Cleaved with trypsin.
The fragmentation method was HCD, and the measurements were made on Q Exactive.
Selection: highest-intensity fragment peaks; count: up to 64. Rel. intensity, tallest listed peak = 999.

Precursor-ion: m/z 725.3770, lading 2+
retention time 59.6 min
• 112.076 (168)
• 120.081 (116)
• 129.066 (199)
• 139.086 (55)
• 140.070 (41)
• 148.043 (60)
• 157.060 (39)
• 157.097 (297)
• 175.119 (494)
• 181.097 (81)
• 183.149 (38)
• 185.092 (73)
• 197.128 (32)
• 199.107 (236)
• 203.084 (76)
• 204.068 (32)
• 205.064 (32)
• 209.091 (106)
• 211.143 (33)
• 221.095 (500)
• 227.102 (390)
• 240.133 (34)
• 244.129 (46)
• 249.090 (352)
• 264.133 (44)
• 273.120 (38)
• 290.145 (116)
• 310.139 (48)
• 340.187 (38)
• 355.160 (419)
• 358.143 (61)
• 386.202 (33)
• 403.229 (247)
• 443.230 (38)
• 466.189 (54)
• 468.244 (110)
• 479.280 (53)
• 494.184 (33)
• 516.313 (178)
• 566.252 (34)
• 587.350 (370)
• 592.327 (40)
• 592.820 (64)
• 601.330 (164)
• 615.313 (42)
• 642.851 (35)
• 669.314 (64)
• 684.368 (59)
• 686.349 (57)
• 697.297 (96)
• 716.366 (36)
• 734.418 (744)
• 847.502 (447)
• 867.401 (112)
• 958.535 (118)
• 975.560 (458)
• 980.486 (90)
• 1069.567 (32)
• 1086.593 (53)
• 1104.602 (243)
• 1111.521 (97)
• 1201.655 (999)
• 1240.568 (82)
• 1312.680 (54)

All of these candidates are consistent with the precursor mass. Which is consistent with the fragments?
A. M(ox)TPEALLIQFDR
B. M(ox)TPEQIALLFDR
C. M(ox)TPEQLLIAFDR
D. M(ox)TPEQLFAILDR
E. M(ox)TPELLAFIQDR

D, sequence M(ox)TPEQLFAILDR.

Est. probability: 99%
Matched peaks:
ion	m/z
Imm-F	120.08
y1	175.12
int(TP-H2O)	181.10
b2-CH4SO	185.09
int(TP)	199.11
int(PE-H2O)	209.09
a2	221.10
int(PE)	227.10
b2	249.09
y2-NH3	273.12
y2	290.15
int(PEQ)	355.16
y3-NH3	386.20
y3	403.23
int(PEQL)	468.24
y8-H2O++	479.28
y4	516.31
y5	587.35
y10-H2O++	592.33
y10-NH3++	592.82
y10++	601.33
int(PEQLF)	615.31
y11-H2O++	642.85
int(PEQLFA)	686.35
precursor-H2O++	716.37
y6	734.42
y7	847.50
y8-NH3	958.54
y8	975.56
y9-H2O	1086.59
y9	1104.60
y10	1201.66